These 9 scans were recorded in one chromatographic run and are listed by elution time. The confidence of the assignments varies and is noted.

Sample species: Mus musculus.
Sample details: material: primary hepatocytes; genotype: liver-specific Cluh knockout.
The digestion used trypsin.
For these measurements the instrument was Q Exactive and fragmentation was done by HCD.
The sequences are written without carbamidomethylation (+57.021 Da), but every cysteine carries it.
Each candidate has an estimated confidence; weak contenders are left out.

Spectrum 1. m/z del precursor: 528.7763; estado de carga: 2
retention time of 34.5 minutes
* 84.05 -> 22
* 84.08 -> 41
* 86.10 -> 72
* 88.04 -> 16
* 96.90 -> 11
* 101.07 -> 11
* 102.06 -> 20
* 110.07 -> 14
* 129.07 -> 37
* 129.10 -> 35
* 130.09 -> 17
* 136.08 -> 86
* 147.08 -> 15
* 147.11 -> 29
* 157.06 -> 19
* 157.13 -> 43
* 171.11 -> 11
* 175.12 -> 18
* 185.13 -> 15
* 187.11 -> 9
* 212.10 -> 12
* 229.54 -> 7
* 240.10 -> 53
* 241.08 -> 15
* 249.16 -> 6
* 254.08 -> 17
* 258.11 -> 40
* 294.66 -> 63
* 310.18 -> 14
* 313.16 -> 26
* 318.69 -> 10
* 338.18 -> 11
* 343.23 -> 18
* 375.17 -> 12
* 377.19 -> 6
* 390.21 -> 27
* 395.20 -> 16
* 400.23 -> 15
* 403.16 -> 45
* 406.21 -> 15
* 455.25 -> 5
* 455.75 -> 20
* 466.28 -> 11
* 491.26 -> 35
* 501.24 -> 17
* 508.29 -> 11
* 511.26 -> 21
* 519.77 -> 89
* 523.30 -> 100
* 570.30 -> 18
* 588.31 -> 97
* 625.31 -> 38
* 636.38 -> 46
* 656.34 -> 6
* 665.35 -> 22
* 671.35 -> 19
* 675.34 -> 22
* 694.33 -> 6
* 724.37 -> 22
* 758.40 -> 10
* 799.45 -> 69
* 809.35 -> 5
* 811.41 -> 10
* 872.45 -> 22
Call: EQYLGYRK, 0.99
Modifications: none
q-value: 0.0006
Precursor neutral mass: 1055.538 Da
Peak identities: {"y1": 147.11, "y3": 466.28, "y4": 523.30, "y5": 636.38, "y5(2+)": 318.69, "y6": 799.45, "y6(2+)": 400.23, "b2": 258.11, "y1-18": 129.10, "y1-17": 130.09, "y7-17(2+)": 455.75, "b2-18": 240.10, "b2-17": 241.08, "b3-18": 403.16, "a1": 102.06, "parent-18(2+)": 519.77, "internal LG": 171.11, "internal GYR": 377.19, "immonium E-18": 84.05, "immonium K-17": 84.08, "immonium L/I": 86.10, "immonium Q": 101.07, "immonium Y": 136.08}

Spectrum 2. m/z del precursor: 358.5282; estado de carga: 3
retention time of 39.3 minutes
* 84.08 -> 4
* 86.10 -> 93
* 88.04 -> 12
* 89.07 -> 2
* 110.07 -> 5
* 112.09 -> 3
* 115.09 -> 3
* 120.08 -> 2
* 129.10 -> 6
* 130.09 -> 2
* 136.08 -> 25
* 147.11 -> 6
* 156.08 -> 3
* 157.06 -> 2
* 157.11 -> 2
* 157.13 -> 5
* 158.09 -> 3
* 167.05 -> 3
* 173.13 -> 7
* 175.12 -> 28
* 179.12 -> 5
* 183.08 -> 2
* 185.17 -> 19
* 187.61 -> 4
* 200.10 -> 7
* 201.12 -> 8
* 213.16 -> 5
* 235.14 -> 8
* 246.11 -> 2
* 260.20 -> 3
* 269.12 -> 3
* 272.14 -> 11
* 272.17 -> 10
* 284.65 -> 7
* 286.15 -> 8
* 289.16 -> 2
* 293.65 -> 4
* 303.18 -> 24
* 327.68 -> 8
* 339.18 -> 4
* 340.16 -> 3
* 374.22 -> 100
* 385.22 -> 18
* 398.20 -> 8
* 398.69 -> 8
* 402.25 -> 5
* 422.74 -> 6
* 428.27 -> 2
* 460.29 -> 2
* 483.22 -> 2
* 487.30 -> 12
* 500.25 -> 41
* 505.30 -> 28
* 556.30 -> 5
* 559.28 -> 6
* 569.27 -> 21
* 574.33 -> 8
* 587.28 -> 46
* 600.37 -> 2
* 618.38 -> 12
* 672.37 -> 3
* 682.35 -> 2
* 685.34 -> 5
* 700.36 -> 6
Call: RDIDSLAQR, 0.99
Modifications: none
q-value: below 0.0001
Precursor neutral mass: 1072.563 Da
Peak identities: {"y1": 175.12, "y2": 303.18, "y3": 374.22, "y3(2+)": 187.61, "y4": 487.30, "y5": 574.33, "b2": 272.14, "b3": 385.22, "b4": 500.25, "b5": 587.28, "b6": 700.36, "y1-18": 157.11, "y1-17": 158.09, "y2-17": 286.15, "b4-17": 483.22, "b5-18": 569.27, "b6-18": 682.35, "a5": 559.28, "a6": 672.37, "internal SL-28": 173.13, "internal AQ": 200.10, "internal SL": 201.12, "immonium L/I": 86.10, "immonium D": 88.04, "immonium R-17": 112.09}

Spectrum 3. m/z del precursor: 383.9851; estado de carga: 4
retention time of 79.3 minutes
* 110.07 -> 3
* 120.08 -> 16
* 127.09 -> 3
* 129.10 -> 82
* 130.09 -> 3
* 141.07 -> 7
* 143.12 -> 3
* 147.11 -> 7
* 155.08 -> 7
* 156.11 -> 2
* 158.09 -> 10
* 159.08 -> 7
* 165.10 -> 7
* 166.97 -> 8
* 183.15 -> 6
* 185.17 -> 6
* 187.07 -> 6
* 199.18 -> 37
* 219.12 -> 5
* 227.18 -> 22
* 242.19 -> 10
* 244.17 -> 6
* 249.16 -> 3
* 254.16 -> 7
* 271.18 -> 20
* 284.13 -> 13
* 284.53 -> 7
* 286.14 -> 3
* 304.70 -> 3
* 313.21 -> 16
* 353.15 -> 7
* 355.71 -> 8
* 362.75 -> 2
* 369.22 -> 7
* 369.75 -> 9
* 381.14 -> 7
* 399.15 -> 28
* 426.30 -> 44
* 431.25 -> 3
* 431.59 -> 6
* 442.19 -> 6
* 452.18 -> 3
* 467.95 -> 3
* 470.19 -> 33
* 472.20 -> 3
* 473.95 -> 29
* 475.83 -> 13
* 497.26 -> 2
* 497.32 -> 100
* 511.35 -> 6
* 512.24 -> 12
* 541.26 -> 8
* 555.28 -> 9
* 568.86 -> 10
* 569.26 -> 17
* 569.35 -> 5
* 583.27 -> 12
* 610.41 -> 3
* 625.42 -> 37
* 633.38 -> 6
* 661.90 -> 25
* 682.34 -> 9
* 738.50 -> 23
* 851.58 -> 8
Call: IPGEDAVLLKPRPK, 0.99
Modifications: none
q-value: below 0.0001
Precursor neutral mass: 1531.911 Da
Peak identities: {"y1": 147.11, "y2": 244.17, "y4": 497.32, "y4(2+)": 249.16, "y5": 625.42, "y5(2+)": 313.21, "y6": 738.50, "y6(2+)": 369.75, "y7": 851.58, "y7(2+)": 426.30, "y7(3+)": 284.53, "y8(2+)": 475.83, "y9(2+)": 511.35, "y10(2+)": 568.86, "y11(2+)": 633.38, "y12(2+)": 661.90, "y13(3+)": 473.95, "y13(4+)": 355.71, "b5": 512.24, "b6": 583.27, "b7": 682.34, "y1-18": 129.10, "y1-17": 130.09, "y5-17(2+)": 304.70, "a2": 183.15, "a6": 555.28, "internal PG-28": 127.09, "internal PG": 155.08, "internal GE-28": 159.08, "internal GE": 187.07, "internal LL-28": 199.18, "internal LL": 227.18, "internal LK": 242.19, "internal PR": 254.16, "internal PGE": 284.13, "internal DAV": 286.14, "internal PGED": 399.15, "internal PGEDA": 470.19, "internal PGEDAV": 569.26}

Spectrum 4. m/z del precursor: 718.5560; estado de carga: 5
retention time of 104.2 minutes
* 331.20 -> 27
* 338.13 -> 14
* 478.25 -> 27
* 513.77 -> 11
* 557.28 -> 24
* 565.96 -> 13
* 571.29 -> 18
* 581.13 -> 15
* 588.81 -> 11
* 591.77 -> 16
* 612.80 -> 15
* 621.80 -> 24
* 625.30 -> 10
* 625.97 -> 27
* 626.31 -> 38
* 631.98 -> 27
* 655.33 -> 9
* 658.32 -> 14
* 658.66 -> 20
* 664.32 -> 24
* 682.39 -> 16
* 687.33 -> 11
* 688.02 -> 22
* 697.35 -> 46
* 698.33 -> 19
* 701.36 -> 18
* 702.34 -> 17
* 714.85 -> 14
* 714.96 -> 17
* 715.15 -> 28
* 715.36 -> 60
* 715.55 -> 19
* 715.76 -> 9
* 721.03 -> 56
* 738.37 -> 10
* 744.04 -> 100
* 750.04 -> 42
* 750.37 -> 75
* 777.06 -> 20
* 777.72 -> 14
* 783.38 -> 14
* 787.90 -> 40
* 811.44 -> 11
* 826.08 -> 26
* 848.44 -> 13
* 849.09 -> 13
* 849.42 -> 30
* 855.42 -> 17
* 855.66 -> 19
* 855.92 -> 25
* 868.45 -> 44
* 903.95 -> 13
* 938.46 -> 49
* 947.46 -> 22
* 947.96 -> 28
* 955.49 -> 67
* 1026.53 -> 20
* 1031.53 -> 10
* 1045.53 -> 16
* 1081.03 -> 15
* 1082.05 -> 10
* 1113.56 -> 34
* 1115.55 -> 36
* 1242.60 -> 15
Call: GLSDHRTYHDLRHAFSPVASVESASGETLHSPK, 0.90
Modifications: none
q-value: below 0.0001
Precursor neutral mass: 3587.744 Da
Peak identities: {"y3": 331.20, "y6": 682.39, "y7": 811.44, "y8": 868.45, "y9": 955.49, "y9(2+)": 478.25, "y10": 1026.53, "y10(2+)": 513.77, "y11": 1113.56, "y11(2+)": 557.28, "y12": 1242.60, "y12(2+)": 621.80, "y14(2+)": 714.85, "y15(2+)": 750.37, "y17(2+)": 848.44, "y17(3+)": 565.96, "b10(2+)": 591.77, "b15(2+)": 903.95, "b16(2+)": 947.46, "b16(3+)": 631.98, "b17(3+)": 664.32, "b18(2+)": 1045.53, "b18(3+)": 697.35, "b19(2+)": 1081.03, "b19(3+)": 721.03, "b20(3+)": 750.04, "b22(3+)": 826.08, "y9-17": 938.46, "y12-18(2+)": 612.80, "b20-18(2+)": 1115.55, "parent-18(5+)": 714.96, "parent-17(5+)": 715.15, "parent-17(5+) iso1": 715.36, "parent-17(5+) iso2": 715.55, "parent-17(5+) iso3": 715.76, "b16(2+) iso1": 947.96}

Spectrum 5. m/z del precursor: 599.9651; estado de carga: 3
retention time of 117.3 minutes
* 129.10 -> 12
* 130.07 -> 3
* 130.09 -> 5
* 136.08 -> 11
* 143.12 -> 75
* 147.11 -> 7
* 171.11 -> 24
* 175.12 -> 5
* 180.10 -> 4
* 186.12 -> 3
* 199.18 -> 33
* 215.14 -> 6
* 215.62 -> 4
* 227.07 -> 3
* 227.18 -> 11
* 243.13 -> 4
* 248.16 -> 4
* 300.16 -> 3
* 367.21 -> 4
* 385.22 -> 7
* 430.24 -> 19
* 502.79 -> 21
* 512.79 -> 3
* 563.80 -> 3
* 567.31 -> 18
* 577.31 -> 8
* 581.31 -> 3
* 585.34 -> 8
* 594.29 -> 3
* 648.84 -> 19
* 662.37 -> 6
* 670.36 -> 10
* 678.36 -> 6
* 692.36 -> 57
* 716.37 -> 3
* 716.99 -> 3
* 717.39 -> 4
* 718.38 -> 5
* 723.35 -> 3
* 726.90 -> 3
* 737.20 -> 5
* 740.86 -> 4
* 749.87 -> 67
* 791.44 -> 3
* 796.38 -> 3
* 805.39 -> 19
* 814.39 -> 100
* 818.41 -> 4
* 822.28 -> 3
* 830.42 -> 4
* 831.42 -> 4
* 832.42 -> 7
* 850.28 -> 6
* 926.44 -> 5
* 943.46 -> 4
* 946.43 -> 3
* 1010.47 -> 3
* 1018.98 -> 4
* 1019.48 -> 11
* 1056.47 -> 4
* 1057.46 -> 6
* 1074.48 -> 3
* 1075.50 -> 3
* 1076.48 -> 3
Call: GLEDSYEGRLTFPTGR, 0.99
Modifications: none
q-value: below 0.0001
Precursor neutral mass: 1796.873 Da
Peak identities: {"y1": 175.12, "y4": 430.24, "y4(2+)": 215.62, "y5": 577.31, "y6": 678.36, "y7": 791.44, "y9(2+)": 502.79, "y10(2+)": 567.31, "y11(2+)": 648.84, "y12(2+)": 692.36, "y13(2+)": 749.87, "y14(2+)": 814.39, "b2": 171.11, "b3": 300.16, "y13-18(2+)": 740.86, "y14-18(2+)": 805.39, "a2": 143.12, "parent-17(3+)": 594.29, "internal LT": 215.14, "internal LE": 243.13, "immonium Y": 136.08}

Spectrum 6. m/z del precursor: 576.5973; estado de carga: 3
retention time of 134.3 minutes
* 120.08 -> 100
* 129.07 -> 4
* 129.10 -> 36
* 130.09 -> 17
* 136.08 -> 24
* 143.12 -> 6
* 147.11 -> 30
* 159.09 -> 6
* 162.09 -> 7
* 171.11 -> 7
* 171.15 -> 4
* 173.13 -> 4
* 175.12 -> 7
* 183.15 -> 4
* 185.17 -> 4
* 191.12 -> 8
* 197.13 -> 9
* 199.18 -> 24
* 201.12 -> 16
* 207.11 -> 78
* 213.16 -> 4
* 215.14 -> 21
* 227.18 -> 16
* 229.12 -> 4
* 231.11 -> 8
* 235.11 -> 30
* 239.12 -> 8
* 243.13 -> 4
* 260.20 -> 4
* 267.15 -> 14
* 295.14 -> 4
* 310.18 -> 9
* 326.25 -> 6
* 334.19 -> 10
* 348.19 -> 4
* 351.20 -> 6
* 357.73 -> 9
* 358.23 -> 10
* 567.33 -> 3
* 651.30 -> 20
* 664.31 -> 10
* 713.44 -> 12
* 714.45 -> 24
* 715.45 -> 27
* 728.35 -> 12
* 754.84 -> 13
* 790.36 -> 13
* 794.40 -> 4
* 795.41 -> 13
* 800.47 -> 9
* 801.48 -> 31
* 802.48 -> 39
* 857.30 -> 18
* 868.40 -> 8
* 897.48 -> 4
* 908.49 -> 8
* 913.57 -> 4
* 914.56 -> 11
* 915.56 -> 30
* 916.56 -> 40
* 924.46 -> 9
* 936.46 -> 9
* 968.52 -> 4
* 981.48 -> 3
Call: (-17.03)-QFSYTHICAGASAFGK, 0.55
Precursor neutral mass: 1726.770 Da
Peak identities: {"y1": 147.11, "y3": 351.20, "y9": 868.40, "y10": 981.48, "y1-18": 129.10, "y1-17": 130.09, "a2": 231.11, "immonium F": 120.08, "immonium Y": 136.08}

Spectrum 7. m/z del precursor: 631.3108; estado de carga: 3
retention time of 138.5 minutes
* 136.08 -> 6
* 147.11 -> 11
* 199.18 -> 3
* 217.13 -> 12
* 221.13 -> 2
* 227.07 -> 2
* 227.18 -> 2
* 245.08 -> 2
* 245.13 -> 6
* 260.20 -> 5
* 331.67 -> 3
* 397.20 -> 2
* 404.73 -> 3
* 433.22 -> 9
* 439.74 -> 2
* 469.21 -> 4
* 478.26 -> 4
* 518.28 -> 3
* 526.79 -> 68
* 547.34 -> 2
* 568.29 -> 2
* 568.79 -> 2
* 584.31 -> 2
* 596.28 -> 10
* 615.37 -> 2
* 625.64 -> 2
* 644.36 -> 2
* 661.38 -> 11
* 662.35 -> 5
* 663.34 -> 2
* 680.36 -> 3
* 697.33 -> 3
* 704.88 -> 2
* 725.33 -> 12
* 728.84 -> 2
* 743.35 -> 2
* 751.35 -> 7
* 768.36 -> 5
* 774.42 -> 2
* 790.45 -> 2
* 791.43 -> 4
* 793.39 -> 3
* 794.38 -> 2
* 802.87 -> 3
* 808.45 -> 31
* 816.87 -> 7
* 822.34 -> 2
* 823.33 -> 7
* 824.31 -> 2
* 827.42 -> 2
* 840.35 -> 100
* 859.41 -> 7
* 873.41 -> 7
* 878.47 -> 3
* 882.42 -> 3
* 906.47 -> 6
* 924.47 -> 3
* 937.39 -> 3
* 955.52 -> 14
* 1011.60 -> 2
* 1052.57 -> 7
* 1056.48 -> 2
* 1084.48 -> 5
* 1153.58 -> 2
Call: RFEYEDPFFNRMLK, 0.99
Modifications: none
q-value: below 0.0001
Precursor neutral mass: 1890.911 Da
Peak identities: {"y1": 147.11, "y2": 260.20, "y4": 547.34, "y5": 661.38, "y6": 808.45, "y6(2+)": 404.73, "y7": 955.52, "y7(2+)": 478.26, "y8": 1052.57, "y8(2+)": 526.79, "y9(2+)": 584.31, "b3": 433.22, "b4": 596.28, "b5": 725.33, "b6": 840.35, "b7(2+)": 469.21, "b8": 1084.48, "b11(2+)": 751.35, "b12(2+)": 816.87, "b13(2+)": 873.41, "y5-17": 644.36, "y6-17": 791.43, "y8-17(2+)": 518.28, "y13-18(2+)": 859.41, "b6-18": 822.34, "b6-17": 823.33, "a4": 568.29, "a5": 697.33, "a8": 1056.48, "parent-17(3+)": 625.64, "internal PF-28": 217.13, "internal ED-18": 227.07, "internal ED": 245.08, "internal PF": 245.13, "internal PFFNR": 662.35, "internal PFFNRM": 793.39, "immonium Y": 136.08}

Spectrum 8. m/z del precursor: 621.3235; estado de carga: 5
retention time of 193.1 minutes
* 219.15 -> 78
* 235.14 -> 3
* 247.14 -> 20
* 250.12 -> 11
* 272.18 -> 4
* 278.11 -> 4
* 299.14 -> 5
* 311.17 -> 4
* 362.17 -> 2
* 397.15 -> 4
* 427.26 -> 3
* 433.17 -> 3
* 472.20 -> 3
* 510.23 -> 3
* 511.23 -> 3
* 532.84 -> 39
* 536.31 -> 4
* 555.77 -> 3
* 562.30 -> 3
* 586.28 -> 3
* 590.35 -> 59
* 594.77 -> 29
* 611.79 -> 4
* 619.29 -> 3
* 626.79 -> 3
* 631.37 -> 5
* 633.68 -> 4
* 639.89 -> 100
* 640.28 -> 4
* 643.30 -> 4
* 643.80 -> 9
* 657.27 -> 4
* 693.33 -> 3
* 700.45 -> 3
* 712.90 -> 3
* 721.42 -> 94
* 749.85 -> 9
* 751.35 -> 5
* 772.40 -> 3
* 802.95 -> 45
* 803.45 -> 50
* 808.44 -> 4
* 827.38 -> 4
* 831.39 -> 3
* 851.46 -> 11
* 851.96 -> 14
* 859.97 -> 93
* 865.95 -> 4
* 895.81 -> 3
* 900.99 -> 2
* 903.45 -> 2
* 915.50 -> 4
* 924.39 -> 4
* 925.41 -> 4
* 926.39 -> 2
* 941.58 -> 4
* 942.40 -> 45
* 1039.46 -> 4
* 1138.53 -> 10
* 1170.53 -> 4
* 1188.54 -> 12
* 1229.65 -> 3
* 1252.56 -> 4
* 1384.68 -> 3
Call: FVDGLM(+15.99)IHSGDPVNYYVDTAVRHVLLR, 0.90
Modifications: oxidation on M6
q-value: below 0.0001
Precursor neutral mass: 3101.581 Da
Peak identities: {"y9(2+)": 532.84, "y10(2+)": 590.35, "y11(2+)": 639.89, "y12(2+)": 721.42, "y13(2+)": 802.95, "y14(2+)": 859.97, "b2": 247.14, "b3": 362.17, "b11": 1188.54, "b11(2+)": 594.77, "b12(2+)": 643.30, "b14(2+)": 749.85, "b15(2+)": 831.39, "y11-17(2+)": 631.37, "y12-17(2+)": 712.90, "y14-17(2+)": 851.46, "y15-17(2+)": 900.99, "b11-18": 1170.53, "a2": 219.15, "internal NY-28": 250.12, "internal NY": 278.11, "internal PVN": 311.17, "internal HSGD": 397.15, "y13(2+) iso1": 803.45, "y14-17(2+) iso1": 851.96}

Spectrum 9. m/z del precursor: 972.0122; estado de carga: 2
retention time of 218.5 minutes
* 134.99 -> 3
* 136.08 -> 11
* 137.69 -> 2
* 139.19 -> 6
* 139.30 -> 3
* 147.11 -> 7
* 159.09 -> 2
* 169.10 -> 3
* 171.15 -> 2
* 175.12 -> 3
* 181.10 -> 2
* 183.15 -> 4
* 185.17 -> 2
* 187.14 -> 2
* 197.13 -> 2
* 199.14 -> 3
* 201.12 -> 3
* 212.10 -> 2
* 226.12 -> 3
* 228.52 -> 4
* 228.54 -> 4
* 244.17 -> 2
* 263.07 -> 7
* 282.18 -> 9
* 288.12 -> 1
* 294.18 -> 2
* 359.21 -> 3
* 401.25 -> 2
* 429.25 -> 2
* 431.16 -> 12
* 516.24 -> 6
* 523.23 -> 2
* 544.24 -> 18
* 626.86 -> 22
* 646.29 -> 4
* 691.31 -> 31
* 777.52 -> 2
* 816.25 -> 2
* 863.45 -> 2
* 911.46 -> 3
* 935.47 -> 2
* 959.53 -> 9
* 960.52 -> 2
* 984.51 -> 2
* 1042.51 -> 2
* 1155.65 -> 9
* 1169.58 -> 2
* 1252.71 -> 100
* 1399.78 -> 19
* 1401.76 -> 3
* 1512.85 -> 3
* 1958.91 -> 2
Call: M(+15.99)DPALFPPVPLFSGVPSR, 0.90
Modifications: oxidation on M1
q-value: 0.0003
Precursor neutral mass: 1942.010 Da
Peak identities: {"y1": 175.12, "y3": 359.21, "y9": 959.53, "y11": 1155.65, "y12": 1252.71, "y12(2+)": 626.86, "y13": 1399.78, "y14": 1512.85, "b2": 263.07, "b4": 431.16, "b5": 544.24, "b6": 691.31, "internal PA": 169.10, "internal PV": 197.13, "internal PAL": 282.18, "internal PPV": 294.18, "internal PALF": 429.25}